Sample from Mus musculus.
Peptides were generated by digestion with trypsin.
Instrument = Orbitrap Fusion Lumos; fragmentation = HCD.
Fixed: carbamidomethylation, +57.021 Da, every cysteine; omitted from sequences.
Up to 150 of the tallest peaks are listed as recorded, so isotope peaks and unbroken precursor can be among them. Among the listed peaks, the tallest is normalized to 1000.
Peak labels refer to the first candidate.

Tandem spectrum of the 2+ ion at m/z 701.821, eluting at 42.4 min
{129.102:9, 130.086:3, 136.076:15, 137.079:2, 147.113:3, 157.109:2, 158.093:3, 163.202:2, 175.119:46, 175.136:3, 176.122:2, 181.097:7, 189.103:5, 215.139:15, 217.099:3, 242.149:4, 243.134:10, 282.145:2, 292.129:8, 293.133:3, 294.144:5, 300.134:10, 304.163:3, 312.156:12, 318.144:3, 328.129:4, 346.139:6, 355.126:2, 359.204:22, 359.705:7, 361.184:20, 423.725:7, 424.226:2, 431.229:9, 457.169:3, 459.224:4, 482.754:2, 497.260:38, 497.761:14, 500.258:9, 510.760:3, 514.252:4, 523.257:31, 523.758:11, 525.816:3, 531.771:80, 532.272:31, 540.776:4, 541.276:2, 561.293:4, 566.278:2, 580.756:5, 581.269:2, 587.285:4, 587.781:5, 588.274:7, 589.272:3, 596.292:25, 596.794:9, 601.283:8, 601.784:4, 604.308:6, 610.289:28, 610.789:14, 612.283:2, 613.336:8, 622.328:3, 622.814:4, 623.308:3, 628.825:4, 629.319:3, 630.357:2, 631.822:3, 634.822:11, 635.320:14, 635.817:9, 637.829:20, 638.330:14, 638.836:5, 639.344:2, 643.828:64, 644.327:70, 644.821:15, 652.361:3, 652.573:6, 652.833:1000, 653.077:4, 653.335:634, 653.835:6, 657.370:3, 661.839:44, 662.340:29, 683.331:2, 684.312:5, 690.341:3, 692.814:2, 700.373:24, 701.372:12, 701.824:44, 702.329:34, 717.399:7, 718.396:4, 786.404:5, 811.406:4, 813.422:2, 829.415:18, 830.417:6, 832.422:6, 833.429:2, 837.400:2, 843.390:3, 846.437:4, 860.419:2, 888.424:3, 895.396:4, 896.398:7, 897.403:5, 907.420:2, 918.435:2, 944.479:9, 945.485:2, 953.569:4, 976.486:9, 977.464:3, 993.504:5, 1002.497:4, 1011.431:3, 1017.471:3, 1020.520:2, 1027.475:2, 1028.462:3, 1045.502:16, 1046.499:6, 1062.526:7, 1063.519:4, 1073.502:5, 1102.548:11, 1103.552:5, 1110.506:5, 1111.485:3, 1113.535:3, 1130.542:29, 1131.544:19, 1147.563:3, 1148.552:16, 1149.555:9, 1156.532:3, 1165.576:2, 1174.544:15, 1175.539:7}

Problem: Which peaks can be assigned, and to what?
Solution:
y1-H2O: 157.109
y1-NH3: 158.093
y1: 175.119
y1 13C: 176.122
a2: 215.139
b2: 243.134
y2: 304.163
b3-H3PO4: 312.156
y6++: 359.204
y6++ 13C: 359.705
y3: 361.184
y7++: 423.725
y7++ 13C: 424.226
b4-H3PO4: 459.224
y8++: 497.260
y8++ 13C: 497.761
y4-NH3: 500.258
y9-H3PO4++: 531.771
y9-H3PO4++ 13C: 532.272
y9++: 580.756
b5-H3PO4: 588.274
b5-H3PO4 13C: 589.272
y10-H3PO4++: 596.292
y10-H3PO4++ 13C: 596.794
y5-NH3: 613.336
y5: 630.357
precursor-H3PO4++: 652.833
precursor-H3PO4++ 13C: 653.335
precursor-H3PO4++ 13C2: 653.835
precursor-H2O++: 692.814
precursor++: 701.824
precursor++ 13C: 702.329
y6: 717.399
y7-NH3: 829.415
y7-NH3 13C: 830.417
y7: 846.437
b8-H3PO4: 944.479
b8-H3PO4 13C: 945.485
y8-NH3: 976.486
y8: 993.504
y9-H3PO4: 1062.526
b10-H3PO4: 1130.542
b10-H3PO4 13C: 1131.544

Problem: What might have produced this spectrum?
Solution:
1. LES[+79.9663]FESLRGER (confidence 0.99)

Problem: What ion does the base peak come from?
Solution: The signal at m/z 652.833 is annotated precursor-H3PO4++: the whole peptide after loss of phosphoric acid.

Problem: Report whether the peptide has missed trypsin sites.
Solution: Yes: after R8 (1 in all).

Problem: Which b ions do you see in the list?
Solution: b2.